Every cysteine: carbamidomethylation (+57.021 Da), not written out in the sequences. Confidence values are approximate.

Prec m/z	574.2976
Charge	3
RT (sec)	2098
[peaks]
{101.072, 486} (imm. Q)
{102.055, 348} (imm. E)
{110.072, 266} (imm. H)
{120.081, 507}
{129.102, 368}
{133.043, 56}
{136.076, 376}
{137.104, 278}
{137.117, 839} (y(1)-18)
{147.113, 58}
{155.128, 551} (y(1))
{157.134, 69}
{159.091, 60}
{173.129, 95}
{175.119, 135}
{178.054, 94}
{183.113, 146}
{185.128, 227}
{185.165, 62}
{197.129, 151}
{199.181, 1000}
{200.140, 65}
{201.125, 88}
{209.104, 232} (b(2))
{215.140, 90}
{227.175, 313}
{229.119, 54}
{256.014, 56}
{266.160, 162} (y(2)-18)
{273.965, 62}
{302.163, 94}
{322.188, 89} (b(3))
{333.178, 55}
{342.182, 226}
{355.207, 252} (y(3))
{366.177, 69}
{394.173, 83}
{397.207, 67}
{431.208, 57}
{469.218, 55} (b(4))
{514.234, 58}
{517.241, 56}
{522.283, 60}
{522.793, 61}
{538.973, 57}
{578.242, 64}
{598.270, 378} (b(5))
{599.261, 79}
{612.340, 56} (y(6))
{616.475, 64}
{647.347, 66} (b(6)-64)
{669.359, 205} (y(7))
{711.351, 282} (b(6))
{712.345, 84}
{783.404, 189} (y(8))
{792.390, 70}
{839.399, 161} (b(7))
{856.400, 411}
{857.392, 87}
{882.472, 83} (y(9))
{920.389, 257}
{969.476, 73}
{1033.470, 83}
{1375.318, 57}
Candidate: AHLM(ox)EIQVNGGTVAEK(+8) - 99%
Mods: oxidation on M4 and a heavy SILAC label on K16
Formula: C66[13C]6H121N19[15N]2O25S
Calculated mass: 1719.8705 Da
Precursor mass error: +0.3 ppm
Intensity explained: 41%
Backbone bonds with an ion: 11 of 15
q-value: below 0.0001
Measured neutral mass: 1719.871 Da
Order taken from the database: A1-H2, G11-V13, A14-E15

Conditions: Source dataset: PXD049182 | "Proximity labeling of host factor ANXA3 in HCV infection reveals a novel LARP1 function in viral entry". The sample: organism: Homo sapiens; hepatitis C virus; strain: Huh7.5; material: cell lysate streptavidin pull-down; extract: biotinylated proteins, streptavidin enrichment, in-gel trypsin digest. Proteins were subjected to digestion with trypsin. The mass spectrometer used was Q Exactive, with HCD as the fragmentation method.